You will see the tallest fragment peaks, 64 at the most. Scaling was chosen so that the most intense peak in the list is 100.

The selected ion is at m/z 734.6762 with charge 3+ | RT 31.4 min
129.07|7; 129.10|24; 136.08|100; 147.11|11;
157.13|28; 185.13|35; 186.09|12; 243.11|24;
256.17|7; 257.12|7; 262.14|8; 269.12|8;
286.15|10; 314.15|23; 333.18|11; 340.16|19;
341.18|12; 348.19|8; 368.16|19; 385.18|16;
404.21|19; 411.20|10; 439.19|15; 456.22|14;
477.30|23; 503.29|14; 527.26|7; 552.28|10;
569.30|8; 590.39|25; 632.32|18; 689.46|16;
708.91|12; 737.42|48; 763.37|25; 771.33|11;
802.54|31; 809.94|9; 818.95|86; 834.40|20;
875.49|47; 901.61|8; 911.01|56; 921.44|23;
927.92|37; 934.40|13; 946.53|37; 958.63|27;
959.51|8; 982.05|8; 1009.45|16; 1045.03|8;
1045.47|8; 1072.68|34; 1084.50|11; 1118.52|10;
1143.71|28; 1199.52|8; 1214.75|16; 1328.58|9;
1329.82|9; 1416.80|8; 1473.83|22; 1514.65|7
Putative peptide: IAYPDKWEDYSAMEVAADK - 0.99
Mods: none
Elemental formula: C99H144N22O33S
Monoisotopic mass: 2200.9987 Da
Share of listed intensity explained: 37%
Bonds covered: 15 of 18
Protein: Endothelin-converting enzyme 1 (Celly_1578, F0RA58)
Taxon: Cellulophaga lytica
Measured neutral mass: 2201.007 Da
Order taken from the database: I1-A2, P4-K6
Marked peaks:
m/z 136.08: Imm-Y
m/z 927.92: y16++
m/z 185.13: b2
m/z 157.13: a2
m/z 763.37: y7
m/z 129.10: y1-H2O
m/z 921.44: y9
m/z 834.40: y8
m/z 404.21: y4
m/z 632.32: y6
m/z 1009.45: y17++
m/z 503.29: y5
m/z 341.18: int. PDK
m/z 771.33: int. PDKWED
m/z 1084.50: y10
m/z 147.11: y1
m/z 333.18: y3
m/z 1118.52: b9
m/z 1328.58: y12
m/z 262.14: y2
m/z 348.19: b3
m/z 1199.52: y11
m/z 1514.65: y13
m/z 527.26: int. PDKW

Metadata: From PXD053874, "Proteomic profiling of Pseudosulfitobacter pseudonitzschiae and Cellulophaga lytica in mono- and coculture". Species listed for the study: Cellulophaga lytica and Pseudosulfitobacter pseudonitzschiae. The sample: material: cells from agar colonies; medium: RMAR agar (1.2% agar). Proteins were digested with trypsin. Spectra from Orbitrap Exploris 480, fragmentation method HCD.